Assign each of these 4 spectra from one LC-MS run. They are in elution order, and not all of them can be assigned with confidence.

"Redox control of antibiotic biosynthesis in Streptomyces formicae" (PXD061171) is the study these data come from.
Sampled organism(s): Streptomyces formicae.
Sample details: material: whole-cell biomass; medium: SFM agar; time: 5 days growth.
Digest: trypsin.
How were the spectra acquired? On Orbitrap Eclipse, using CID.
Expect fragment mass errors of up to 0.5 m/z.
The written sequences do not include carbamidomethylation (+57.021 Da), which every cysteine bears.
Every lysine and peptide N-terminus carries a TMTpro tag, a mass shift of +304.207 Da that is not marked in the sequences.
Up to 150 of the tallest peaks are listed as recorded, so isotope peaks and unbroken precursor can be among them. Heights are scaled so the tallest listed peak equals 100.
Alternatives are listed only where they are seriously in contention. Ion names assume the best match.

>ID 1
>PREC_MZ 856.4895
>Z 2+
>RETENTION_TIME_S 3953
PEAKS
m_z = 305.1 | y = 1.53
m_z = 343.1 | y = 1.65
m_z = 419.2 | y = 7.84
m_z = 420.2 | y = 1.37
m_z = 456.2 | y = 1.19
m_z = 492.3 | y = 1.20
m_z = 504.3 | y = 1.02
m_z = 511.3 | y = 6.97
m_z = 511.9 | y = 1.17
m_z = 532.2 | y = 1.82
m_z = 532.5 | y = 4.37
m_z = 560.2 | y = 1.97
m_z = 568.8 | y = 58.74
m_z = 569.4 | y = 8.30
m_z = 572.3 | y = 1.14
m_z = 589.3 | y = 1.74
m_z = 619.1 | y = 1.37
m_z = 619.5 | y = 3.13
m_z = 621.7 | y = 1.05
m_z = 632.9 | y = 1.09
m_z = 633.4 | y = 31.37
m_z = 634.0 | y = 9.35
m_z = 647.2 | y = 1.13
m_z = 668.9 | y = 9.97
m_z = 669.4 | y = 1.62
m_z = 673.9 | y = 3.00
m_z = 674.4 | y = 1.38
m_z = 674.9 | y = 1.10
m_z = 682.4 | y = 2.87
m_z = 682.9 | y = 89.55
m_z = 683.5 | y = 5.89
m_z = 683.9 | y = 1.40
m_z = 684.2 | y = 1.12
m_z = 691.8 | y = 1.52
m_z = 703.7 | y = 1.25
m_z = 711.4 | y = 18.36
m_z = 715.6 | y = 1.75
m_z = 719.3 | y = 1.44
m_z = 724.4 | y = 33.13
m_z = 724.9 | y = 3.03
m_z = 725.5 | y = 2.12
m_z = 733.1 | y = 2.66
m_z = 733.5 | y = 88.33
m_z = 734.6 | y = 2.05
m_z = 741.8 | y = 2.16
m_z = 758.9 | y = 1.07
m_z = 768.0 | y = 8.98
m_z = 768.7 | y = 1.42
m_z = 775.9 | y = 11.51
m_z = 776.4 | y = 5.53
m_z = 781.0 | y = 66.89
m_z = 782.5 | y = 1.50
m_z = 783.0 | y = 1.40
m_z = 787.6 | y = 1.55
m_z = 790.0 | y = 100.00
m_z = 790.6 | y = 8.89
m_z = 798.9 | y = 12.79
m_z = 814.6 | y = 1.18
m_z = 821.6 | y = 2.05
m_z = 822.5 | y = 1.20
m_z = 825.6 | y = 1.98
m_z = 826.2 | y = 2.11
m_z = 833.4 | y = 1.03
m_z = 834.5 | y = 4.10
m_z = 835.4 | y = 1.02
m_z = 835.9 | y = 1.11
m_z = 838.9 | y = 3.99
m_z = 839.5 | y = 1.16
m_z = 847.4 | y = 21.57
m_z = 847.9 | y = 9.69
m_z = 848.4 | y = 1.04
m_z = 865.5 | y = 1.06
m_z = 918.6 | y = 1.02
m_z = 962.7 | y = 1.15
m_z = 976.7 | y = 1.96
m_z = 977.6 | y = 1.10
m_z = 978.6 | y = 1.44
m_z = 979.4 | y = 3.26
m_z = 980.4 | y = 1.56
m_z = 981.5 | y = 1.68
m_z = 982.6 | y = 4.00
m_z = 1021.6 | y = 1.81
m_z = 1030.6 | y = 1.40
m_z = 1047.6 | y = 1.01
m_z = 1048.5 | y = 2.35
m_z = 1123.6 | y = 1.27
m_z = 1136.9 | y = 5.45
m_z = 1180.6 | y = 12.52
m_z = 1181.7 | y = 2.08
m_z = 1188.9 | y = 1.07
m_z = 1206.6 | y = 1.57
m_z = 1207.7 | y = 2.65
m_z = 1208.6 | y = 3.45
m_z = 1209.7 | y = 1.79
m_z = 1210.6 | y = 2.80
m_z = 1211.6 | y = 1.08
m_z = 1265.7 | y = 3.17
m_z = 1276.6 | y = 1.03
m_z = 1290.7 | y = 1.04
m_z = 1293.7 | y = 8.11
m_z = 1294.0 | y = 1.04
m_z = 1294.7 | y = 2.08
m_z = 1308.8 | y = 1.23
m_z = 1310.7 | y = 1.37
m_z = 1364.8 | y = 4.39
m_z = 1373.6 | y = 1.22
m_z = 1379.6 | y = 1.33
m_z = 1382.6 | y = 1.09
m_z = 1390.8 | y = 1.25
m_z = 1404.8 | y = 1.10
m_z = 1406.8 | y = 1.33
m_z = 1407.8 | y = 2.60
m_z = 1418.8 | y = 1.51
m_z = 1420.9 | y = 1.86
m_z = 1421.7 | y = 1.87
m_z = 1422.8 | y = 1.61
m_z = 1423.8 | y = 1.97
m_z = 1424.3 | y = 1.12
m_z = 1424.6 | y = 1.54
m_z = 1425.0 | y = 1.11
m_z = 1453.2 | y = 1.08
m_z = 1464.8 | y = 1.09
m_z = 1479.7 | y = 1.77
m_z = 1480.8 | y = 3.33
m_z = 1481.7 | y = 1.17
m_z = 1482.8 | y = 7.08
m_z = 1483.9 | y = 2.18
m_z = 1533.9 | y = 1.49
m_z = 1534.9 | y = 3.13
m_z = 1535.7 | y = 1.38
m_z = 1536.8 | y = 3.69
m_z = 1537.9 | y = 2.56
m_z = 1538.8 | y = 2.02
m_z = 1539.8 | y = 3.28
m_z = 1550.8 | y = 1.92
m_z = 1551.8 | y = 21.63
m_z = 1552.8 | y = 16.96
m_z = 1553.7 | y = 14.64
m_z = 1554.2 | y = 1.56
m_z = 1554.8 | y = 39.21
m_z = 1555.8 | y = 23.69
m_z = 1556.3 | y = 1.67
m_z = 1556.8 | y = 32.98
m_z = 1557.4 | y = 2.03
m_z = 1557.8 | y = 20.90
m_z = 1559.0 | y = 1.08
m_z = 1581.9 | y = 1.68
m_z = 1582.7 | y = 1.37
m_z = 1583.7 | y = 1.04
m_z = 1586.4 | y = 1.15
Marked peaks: -
Top candidate: not identified

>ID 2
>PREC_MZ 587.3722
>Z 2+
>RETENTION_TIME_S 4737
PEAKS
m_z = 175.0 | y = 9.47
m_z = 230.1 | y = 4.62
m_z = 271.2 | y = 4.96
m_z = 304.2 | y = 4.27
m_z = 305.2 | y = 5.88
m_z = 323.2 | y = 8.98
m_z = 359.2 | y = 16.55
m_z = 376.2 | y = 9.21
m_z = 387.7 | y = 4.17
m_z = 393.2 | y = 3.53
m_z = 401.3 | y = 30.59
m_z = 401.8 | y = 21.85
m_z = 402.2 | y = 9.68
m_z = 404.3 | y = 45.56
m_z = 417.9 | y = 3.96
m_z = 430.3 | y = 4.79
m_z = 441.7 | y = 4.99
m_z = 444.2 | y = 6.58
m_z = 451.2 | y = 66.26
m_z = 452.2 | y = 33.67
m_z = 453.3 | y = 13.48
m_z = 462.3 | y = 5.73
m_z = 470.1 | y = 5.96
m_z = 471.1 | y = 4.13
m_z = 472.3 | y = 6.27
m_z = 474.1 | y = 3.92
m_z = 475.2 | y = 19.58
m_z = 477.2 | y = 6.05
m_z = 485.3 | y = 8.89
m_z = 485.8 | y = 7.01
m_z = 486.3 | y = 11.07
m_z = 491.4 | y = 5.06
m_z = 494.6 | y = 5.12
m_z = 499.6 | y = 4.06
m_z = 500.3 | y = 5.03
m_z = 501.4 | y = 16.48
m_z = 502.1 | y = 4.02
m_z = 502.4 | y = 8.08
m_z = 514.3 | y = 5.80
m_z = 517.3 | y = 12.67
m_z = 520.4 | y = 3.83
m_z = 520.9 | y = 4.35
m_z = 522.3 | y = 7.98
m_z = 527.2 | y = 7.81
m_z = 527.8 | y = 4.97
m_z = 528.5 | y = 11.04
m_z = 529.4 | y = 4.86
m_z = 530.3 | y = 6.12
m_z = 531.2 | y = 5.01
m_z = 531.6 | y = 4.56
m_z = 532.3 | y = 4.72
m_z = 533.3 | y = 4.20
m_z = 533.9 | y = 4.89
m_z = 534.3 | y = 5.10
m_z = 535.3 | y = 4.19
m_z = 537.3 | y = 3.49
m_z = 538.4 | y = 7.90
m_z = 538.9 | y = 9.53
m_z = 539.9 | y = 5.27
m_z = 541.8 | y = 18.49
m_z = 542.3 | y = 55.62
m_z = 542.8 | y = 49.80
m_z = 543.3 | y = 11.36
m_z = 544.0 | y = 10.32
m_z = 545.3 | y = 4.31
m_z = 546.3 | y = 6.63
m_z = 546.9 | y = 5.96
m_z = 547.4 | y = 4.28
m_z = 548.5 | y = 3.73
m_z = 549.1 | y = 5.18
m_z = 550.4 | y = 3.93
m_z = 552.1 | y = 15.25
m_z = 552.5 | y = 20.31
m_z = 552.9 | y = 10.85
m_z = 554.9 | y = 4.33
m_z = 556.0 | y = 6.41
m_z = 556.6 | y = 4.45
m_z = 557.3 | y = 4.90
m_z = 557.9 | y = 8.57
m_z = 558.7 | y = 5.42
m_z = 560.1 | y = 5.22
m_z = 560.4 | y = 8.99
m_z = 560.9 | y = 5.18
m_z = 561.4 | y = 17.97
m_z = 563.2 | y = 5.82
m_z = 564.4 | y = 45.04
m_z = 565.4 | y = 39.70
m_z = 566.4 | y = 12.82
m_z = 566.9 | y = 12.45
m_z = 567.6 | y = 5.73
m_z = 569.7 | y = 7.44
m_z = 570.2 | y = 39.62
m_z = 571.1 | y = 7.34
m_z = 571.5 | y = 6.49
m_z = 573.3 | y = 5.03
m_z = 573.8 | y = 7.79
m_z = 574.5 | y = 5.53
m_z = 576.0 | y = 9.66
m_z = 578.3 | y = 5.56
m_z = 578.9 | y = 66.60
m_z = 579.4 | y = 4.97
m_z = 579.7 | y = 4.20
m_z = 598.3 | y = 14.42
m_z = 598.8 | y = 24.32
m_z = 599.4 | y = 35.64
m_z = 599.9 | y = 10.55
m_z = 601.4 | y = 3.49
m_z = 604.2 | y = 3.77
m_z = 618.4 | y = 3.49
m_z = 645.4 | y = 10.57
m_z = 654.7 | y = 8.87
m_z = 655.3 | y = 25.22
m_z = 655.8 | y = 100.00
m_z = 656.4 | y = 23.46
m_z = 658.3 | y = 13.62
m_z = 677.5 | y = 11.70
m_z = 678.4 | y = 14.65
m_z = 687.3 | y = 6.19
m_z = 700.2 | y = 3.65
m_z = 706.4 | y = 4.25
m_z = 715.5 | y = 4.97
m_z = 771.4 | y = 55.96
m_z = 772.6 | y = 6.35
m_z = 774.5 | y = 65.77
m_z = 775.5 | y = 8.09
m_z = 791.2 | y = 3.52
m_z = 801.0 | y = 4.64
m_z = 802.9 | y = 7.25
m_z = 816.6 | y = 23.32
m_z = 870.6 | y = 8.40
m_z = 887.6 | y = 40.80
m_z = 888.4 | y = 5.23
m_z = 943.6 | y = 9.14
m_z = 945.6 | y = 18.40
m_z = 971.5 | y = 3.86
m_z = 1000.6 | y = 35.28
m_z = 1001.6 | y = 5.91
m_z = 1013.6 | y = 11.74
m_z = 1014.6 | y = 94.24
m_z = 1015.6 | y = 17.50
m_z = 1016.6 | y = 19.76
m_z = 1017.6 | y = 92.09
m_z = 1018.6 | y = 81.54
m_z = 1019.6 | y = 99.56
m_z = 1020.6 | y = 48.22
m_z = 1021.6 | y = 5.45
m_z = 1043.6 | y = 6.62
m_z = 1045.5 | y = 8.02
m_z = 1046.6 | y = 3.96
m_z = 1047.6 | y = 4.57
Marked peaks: -
Top candidate: unknown

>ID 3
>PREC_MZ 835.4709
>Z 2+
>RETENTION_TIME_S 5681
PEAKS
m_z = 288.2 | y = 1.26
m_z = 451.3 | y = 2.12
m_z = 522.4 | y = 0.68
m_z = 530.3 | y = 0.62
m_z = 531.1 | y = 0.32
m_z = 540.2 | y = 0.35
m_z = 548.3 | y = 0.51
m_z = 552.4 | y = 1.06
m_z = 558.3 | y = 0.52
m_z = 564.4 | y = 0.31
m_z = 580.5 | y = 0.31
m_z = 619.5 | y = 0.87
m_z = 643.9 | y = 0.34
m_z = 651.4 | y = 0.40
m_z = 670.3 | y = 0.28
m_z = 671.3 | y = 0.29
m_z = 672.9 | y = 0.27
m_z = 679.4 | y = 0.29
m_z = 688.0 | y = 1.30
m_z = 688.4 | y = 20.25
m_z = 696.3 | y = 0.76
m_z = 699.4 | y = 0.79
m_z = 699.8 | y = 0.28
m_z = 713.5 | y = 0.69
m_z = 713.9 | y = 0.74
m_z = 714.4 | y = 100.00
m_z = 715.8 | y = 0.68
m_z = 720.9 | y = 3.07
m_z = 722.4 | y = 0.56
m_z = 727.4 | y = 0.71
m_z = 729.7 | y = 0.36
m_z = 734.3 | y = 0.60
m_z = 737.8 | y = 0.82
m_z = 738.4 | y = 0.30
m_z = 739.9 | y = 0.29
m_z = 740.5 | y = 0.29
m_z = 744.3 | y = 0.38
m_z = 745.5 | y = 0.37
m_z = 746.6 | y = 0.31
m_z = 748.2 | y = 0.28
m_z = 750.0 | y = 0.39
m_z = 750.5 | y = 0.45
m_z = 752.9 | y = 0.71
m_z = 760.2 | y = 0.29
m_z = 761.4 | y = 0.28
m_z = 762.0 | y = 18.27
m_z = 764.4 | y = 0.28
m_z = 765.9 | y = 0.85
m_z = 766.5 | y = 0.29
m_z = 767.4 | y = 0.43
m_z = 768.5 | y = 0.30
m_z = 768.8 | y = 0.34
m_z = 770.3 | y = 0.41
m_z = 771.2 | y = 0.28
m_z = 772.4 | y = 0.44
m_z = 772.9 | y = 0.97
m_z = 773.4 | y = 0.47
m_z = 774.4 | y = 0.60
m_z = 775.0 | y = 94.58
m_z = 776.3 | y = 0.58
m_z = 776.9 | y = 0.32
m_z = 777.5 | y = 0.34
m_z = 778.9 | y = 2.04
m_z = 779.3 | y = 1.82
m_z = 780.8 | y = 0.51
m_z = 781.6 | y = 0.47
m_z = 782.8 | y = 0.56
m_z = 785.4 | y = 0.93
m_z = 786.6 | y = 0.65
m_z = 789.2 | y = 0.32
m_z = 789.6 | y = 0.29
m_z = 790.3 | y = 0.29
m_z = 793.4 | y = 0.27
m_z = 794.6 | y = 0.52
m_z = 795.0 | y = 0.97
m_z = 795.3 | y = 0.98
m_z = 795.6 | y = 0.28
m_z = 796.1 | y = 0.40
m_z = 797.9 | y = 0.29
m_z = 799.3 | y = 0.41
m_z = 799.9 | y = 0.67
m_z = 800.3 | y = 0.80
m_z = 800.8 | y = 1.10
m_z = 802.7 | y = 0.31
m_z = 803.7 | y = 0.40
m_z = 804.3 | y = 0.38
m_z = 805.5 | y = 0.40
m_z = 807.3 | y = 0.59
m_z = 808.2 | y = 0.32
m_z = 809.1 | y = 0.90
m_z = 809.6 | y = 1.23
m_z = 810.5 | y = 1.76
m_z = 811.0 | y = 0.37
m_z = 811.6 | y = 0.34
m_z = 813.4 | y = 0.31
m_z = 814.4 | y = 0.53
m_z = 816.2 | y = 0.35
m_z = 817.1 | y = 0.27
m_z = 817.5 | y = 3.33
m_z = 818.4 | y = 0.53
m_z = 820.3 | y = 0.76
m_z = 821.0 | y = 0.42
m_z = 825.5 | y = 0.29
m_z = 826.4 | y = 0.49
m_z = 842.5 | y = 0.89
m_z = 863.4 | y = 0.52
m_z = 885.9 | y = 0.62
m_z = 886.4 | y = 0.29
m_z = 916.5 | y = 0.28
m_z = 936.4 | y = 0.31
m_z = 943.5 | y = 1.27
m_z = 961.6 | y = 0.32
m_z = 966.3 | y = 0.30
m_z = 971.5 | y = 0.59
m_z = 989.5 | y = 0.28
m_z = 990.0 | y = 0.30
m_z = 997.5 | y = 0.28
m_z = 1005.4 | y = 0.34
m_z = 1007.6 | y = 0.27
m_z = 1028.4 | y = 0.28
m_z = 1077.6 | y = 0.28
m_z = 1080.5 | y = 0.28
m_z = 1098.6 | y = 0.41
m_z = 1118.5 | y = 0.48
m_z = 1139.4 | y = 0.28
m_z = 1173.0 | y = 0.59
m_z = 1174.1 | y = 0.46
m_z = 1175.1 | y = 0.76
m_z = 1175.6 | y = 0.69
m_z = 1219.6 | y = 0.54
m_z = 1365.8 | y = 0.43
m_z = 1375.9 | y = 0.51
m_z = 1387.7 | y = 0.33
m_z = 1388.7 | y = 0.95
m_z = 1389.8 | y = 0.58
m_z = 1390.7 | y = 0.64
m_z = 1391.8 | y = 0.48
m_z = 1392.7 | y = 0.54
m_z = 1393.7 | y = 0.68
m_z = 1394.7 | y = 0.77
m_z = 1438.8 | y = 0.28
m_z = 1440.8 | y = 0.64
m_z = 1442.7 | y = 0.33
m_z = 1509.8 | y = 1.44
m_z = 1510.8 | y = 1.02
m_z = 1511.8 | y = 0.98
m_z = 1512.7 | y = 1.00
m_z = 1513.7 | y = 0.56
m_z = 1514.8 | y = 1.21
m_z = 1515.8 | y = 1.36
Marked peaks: -
Top candidate: unknown

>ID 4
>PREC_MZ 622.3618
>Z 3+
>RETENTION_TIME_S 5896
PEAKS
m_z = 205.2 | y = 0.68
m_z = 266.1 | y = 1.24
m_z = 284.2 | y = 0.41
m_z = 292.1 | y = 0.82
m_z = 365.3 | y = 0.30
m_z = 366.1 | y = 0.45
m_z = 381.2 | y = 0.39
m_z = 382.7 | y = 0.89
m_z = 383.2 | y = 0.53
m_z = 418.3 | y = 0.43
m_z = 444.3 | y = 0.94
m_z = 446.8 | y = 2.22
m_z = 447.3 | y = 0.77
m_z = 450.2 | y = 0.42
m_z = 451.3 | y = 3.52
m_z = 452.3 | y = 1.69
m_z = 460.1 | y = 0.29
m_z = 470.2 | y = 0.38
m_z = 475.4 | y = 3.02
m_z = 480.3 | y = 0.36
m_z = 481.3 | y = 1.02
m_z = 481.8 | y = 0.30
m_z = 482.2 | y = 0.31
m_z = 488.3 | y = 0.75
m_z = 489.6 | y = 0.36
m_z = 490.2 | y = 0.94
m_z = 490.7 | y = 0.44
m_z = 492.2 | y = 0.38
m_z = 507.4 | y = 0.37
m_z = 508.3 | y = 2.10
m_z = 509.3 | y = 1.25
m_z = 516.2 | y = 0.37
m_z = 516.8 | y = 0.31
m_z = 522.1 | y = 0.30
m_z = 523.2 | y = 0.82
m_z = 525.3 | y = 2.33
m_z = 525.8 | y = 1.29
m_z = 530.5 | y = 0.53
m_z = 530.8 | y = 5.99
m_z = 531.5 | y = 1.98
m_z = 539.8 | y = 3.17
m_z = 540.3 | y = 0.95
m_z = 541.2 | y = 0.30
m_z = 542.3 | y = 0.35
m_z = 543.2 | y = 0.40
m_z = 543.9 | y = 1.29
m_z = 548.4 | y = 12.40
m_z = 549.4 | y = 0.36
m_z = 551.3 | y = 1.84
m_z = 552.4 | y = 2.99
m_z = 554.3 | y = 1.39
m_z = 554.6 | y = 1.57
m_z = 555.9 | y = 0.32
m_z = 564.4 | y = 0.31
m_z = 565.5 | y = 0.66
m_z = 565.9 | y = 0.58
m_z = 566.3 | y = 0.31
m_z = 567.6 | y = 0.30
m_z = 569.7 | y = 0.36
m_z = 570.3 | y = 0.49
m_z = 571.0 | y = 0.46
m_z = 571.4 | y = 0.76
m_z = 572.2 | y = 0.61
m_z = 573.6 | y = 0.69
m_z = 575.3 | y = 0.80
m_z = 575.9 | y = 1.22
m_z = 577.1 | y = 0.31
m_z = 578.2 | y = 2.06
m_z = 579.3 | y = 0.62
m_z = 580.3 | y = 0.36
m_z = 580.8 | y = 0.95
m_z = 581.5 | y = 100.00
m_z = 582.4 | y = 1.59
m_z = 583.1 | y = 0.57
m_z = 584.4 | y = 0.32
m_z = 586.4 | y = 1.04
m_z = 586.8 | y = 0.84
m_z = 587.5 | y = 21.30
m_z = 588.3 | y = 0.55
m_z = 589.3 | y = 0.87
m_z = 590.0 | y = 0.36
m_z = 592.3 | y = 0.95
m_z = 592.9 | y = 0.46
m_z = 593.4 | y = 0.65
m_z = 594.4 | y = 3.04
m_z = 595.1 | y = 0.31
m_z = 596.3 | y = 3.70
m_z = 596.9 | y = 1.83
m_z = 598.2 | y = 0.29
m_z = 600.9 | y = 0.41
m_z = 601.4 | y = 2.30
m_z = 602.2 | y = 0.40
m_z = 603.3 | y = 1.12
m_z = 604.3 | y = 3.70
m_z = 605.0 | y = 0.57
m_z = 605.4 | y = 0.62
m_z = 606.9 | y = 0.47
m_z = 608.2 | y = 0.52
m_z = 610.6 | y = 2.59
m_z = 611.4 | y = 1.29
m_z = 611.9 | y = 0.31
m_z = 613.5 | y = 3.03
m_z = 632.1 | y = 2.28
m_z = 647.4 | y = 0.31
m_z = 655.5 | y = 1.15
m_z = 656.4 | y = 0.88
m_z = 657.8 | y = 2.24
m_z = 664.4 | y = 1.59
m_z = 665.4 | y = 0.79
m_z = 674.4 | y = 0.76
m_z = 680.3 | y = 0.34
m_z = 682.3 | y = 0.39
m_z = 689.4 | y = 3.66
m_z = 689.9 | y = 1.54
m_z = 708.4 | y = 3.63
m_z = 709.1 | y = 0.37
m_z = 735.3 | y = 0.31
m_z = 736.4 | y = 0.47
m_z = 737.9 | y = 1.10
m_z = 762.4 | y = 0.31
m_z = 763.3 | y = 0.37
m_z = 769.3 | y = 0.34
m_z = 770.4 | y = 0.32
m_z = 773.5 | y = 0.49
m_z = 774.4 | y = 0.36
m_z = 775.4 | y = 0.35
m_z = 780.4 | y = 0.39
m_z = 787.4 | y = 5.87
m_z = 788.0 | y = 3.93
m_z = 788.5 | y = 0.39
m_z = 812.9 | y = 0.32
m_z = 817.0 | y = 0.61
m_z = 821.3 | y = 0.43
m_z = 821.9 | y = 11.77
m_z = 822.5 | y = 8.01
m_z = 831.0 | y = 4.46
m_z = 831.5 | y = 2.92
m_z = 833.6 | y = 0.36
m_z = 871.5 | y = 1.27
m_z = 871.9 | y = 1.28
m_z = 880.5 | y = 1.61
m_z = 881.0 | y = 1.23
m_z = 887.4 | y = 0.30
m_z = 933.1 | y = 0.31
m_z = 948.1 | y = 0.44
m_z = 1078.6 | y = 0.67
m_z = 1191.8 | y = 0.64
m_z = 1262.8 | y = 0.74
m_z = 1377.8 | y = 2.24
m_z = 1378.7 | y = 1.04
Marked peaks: -
Top candidate: none found